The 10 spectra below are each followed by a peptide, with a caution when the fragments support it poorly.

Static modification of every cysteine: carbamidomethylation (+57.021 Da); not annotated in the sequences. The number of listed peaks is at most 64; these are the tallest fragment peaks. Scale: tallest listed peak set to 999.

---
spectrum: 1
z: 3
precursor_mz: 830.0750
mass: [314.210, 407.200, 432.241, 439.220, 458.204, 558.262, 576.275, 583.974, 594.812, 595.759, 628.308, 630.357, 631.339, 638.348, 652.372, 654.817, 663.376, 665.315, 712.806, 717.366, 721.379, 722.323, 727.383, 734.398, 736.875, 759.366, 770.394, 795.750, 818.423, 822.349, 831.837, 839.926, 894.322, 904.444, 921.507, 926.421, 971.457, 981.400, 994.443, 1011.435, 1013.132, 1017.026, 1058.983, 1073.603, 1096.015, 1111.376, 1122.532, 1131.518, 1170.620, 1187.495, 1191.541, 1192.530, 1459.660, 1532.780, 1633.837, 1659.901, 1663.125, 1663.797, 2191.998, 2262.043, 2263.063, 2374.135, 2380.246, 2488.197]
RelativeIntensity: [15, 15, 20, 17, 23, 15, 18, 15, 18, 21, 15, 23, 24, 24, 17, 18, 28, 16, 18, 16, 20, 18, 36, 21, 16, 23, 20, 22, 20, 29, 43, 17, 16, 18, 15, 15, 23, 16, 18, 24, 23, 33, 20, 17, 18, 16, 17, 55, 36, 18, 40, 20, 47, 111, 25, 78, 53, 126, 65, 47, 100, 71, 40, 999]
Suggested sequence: IIASYK[hydroxyisobutyryl]HTTSIFDDFSHYEK (very low, 25%)
Fragment annotation: precursor (2488.197); y18 isotope (2263.063); y18++ (1131.518); y18 (2262.043); b10-H2O (1170.620); y4 (576.275); b15-H2O++ (904.444); b10++ (594.812); y9 (1187.495); y17++ (1096.015); y3 (439.220); y18-H2O++ (1122.532); b14++ (839.926); y4-H2O (558.262)

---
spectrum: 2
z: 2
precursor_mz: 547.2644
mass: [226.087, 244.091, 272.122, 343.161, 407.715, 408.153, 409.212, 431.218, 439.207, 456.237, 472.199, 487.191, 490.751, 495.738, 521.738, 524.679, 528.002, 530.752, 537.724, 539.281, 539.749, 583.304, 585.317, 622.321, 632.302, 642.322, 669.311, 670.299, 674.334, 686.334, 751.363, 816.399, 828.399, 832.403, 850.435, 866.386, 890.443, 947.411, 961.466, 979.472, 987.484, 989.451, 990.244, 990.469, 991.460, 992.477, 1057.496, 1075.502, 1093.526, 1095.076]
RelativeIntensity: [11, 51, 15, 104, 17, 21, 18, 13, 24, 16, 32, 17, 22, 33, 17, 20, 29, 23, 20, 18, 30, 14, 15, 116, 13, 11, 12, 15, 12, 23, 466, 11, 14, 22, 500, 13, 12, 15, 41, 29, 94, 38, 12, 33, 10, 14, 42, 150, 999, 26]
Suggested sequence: NEVEK[hydroxyisobutyryl]CTK (high, 90%)
Mods: hydroxyisobutyrylation on K5
Chemical formula: C44H76N12O18S
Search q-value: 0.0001
Protein match: Vigilin (Hdlbp, Q8VDJ3)
Protein's organism: Mus musculus
Fragment annotation: y6 (850.435); y5 (751.363); y4 (622.321); b3 (343.161); b2 (244.091); y7-H2O (961.466); b4 (472.199); y7 (979.472); b5 (686.334); b7 (947.411); b5-NH3 (669.311)

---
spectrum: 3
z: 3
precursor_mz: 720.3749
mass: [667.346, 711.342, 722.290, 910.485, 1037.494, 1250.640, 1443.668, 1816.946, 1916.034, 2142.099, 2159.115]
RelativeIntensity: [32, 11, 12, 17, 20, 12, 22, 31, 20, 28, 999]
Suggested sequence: NEVHDEK[hydroxyisobutyryl]VLVIEHENLR (very low, 35%)
Fragment annotation: precursor (2159.115); y14 (1816.946); y15 (1916.034); b8 (1037.494); y7 (910.485)

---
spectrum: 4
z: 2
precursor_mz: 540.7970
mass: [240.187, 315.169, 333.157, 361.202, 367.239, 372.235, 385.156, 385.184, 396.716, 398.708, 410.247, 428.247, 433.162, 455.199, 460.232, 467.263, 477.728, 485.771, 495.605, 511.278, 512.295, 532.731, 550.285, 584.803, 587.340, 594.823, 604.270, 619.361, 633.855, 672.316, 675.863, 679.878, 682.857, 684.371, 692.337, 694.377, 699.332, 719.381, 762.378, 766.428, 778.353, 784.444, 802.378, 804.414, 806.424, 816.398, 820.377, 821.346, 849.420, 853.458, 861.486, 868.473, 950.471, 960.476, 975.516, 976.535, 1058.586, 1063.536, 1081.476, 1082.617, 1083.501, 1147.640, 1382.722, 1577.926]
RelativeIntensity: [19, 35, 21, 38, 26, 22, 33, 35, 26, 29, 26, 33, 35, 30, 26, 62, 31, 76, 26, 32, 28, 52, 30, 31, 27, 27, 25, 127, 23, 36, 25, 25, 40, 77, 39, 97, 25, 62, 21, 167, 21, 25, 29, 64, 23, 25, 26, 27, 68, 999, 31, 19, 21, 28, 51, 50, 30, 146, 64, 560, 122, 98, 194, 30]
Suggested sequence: NISFMVK[hydroxyisobutyryl]R (high, 90%)
Mods: hydroxyisobutyrylation on K7
Chemical formula: C48H81N13O13S
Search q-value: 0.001
Protein match: Disintegrin and metalloproteinase domain-containing protein 10 (Adam10, O35598)
Protein's organism: Mus musculus
Fragment annotation: y6 (853.458); y5 (766.428); y4 (619.361); b6 (692.337); b3 (315.169)

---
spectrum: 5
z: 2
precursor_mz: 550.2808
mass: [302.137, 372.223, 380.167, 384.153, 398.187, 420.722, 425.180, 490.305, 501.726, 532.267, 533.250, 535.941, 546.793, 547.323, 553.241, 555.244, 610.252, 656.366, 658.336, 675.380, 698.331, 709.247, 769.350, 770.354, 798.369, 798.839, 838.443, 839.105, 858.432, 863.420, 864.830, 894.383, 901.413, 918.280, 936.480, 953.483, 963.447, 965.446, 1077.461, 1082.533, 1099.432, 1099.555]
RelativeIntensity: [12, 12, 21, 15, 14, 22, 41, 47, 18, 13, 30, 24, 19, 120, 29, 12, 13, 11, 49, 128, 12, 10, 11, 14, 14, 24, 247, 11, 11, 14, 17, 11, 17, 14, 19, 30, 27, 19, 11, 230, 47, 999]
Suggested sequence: FNYQGTK[hydroxyisobutyryl]R (high, 90%)
Mods: hydroxyisobutyrylation on K7
Chemical formula: C49H74N14O15
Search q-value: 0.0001
Protein match: BOS complex subunit NCLN (Ncln, Q8VCM8)
Protein's organism: Mus musculus
Fragment annotation: precursor (1099.555); y6 (838.443); y5 (675.380); y4 (547.323); y3 (490.305); b3 (425.180); b4 (553.241); b5 (610.252); y2-NH3 (372.223)

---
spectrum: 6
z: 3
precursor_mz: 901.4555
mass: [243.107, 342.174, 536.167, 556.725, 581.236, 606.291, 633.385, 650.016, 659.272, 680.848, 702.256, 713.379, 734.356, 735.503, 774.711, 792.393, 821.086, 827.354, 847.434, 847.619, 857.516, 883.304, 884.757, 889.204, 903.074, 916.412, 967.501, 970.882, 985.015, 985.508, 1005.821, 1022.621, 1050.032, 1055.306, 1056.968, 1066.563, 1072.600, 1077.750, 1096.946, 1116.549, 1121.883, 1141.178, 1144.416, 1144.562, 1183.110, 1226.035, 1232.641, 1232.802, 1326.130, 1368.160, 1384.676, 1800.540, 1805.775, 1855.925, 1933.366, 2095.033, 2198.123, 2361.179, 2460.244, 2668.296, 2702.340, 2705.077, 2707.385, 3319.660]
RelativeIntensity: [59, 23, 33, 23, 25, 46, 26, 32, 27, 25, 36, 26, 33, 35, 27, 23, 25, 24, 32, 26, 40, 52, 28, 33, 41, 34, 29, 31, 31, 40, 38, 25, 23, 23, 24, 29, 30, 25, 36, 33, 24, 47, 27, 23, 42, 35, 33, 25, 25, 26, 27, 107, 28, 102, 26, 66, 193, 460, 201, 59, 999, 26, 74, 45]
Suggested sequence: NQVYTQLSEVDQVKEDLTEHIK[hydroxyisobutyryl] (very low, 25%); NQVYTQLSEVDQVK[hydroxyisobutyryl]EDLTEHIK (very low, 10%)
The site of the modification is ambiguous.
Fragment annotation (top candidate): precursor (2702.340); y19 (2361.179); y20 (2460.244); y18 (2198.123); y15 (1855.925); b2 (243.107); b5 (606.291); b6 (734.356); b7 (847.434); y16++ (985.015); y5 (713.379); b10-H2O (1144.562); b3 (342.174)

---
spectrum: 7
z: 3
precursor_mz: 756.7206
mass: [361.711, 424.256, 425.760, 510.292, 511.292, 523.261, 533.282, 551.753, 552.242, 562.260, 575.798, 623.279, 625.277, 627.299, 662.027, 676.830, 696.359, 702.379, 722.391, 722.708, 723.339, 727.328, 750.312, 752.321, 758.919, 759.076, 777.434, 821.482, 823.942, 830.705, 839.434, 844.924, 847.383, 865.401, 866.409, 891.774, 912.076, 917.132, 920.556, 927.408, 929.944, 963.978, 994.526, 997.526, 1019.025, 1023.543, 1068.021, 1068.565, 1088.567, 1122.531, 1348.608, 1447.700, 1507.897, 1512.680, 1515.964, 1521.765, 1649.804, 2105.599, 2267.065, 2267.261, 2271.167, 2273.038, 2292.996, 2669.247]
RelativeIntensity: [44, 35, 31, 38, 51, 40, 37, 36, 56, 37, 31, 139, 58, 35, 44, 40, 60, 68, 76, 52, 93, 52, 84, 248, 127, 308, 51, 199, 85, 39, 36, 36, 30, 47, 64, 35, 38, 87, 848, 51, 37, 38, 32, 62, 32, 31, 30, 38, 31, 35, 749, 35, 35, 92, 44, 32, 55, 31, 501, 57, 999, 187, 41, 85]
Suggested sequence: HGLISK[hydroxyisobutyryl]VVPEEQLEAETM[Oxidation]R (very low, 35%)
Fragment annotation: b8 (920.556); y11 (1348.608); y6 (752.321); b7 (821.482); y5 (623.279); b13++ (758.919); b12++ (702.379); y4 (552.242); y7 (865.401); b6++ (361.711); y7-H2O (847.383)

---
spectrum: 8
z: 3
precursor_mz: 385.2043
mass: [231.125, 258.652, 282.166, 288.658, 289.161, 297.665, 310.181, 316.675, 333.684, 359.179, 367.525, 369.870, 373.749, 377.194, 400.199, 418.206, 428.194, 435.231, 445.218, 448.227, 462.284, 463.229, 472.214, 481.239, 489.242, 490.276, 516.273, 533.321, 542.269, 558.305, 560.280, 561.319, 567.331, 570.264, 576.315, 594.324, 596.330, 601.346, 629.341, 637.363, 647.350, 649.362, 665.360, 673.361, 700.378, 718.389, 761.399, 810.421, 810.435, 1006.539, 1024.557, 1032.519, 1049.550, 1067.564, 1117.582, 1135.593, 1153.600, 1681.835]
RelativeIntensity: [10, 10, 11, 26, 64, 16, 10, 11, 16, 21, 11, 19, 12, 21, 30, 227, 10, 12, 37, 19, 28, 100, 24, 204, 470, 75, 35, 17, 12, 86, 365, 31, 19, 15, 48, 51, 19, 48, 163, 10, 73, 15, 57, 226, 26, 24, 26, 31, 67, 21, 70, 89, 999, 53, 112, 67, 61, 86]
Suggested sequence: EK[hydroxyisobutyryl]HLAAENR (high, 90%)
Mods: hydroxyisobutyrylation on K2
Chemical formula: C48H80N16O17
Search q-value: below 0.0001
Protein match: Myosin-9 (Myh9, Q8VDD5)
Protein's organism: Mus musculus
Fragment annotation: y4 (489.242); y5 (560.280); y3 (418.206); y6 (673.361); b3 (481.239); b3-H2O (463.229); b5-H2O (647.350); y8 (1024.557); y2 (289.161); precursor (1153.600); b5 (665.360); b4 (594.324); b4-H2O (576.315); y7 (810.421); b4-H2O++ (288.658); y4-NH3 (472.214); b6-H2O (718.389); y8-H2O (1006.539); b4++ (297.665); y5-H2O (542.269); a5 (637.363)

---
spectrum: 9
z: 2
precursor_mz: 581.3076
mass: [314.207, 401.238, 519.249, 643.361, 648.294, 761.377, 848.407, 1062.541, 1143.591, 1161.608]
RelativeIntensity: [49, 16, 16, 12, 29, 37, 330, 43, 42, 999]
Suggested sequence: VK[hydroxyisobutyryl]SLETENR (high, 90%)
Mods: hydroxyisobutyrylation on K2
Chemical formula: C48H84N14O19
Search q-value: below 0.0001
Protein match: Keratin, type I cytoskeletal 18 (Krt18, P05784)
Protein's organism: Mus musculus
Fragment annotation: precursor (1161.608); y7 (848.407); b2 (314.207); y8 (1062.541); y6 (761.377); y5 (648.294); y4 (519.249); b3 (401.238); b5 (643.361)

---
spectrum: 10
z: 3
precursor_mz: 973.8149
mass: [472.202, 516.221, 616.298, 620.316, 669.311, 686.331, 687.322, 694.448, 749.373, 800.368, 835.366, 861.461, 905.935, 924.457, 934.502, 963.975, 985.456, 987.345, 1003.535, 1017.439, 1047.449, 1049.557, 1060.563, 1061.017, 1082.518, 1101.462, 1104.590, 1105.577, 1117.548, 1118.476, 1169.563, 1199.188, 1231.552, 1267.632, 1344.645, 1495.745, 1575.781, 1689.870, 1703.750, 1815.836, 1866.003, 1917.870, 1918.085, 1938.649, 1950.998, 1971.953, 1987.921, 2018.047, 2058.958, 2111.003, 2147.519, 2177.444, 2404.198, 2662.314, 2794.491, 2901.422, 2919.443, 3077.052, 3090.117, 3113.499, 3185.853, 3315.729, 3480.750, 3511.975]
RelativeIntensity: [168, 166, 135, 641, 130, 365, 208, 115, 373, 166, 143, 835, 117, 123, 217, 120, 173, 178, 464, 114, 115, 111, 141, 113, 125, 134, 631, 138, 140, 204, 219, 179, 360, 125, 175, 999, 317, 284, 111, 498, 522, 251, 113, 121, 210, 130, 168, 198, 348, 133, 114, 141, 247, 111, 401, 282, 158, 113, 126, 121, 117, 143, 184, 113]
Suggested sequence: AVNACGINCSALLQDDITAAIQCAK[hydroxyisobutyryl]R (low, 40%)
Fragment annotation: y6 (861.461); y4 (620.316); y9 (1104.590); b17 (1815.836); y8 (1003.535); b7 (686.331); b12 (1231.552); b20 (2058.958); y13 (1575.781); y21 (2404.198); b11 (1118.476); b13 (1344.645); internal LQDD (472.202); b19 (1987.921); b5 (516.221); b8 (800.368); y19++ (1117.548); b11-NH3 (1101.462); b7-NH3 (669.311); b10 (1047.449)

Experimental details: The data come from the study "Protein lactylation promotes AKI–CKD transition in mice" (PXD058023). The sample derives from Mus musculus. The protease used was trypsin. Acquired on timsTOF Pro. Multiply charged fragments may be listed at their singly charged m/z, since the data were charge-deconvoluted.